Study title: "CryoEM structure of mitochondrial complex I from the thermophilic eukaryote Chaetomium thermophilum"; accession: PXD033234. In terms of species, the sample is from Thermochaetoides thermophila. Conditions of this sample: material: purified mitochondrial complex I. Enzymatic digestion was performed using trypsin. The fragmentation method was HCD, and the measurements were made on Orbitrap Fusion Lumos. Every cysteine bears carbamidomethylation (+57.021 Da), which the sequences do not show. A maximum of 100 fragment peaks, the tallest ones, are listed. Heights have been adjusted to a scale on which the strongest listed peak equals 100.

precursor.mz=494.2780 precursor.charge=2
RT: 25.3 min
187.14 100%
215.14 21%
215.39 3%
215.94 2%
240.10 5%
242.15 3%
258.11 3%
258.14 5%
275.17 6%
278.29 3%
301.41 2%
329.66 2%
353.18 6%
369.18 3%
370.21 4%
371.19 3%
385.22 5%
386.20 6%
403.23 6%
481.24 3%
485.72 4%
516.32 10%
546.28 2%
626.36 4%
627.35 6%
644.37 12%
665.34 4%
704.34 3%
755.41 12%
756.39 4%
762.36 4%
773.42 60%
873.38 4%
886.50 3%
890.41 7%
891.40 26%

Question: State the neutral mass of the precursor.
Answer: First m/z − 1.00728, then × 2: 986.541 Da.

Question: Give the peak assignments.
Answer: 187.14 -> a2; 215.14 -> b2; 240.10 -> int. EQ-H2O; 242.15 -> int. QL; 258.11 -> int. EQ; 258.14 -> y2-NH3; 275.17 -> y2; 353.18 -> int. LEQ-H2O; 370.21 -> int. QLQ; 371.19 -> int. LEQ; 385.22 -> y3-H2O; 386.20 -> y3-NH3; 403.23 -> y3; 516.32 -> y4; 627.35 -> y5-NH3; 644.37 -> y5; 755.41 -> y6-H2O; 756.39 -> y6-NH3; 773.42 -> y6; 886.50 -> y7

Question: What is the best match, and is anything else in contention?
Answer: TLEQLQQK
Estimated probability: 99%

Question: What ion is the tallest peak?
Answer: m/z: 187.14 | Ion: a2 | Description: the first 2 residues (TL), charge 1+, minus CO